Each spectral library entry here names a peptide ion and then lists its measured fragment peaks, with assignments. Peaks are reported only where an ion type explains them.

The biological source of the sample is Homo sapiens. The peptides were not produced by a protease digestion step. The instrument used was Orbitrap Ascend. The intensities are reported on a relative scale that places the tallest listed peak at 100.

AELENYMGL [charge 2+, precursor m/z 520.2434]
• 132.102 = 67 = y1
• 136.076 = 62 = imm Y
• 173.092 = 23 = a2
• 189.124 = 100 = y2
• 201.087 = 25 = b2
• 703.295 = 20 = b6-NH3
• 720.318 = 53 = b6
Match confidence: confident, 99%

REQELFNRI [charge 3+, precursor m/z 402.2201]
• 120.081 = 26 = imm F
• 271.176 = 3 = y2-NH3
• 286.152 = 15 = b2
• 385.219 = 4 = y3-NH3
• 414.210 = 27 = b3
• 515.257 = 32 = a4
• 526.225 = 5 = b4-NH3
• 543.253 = 84 = b4
• 549.315 = 100 = y4
• 656.336 = 10 = b5
• 662.400 = 16 = y5
Match confidence: confident, 99%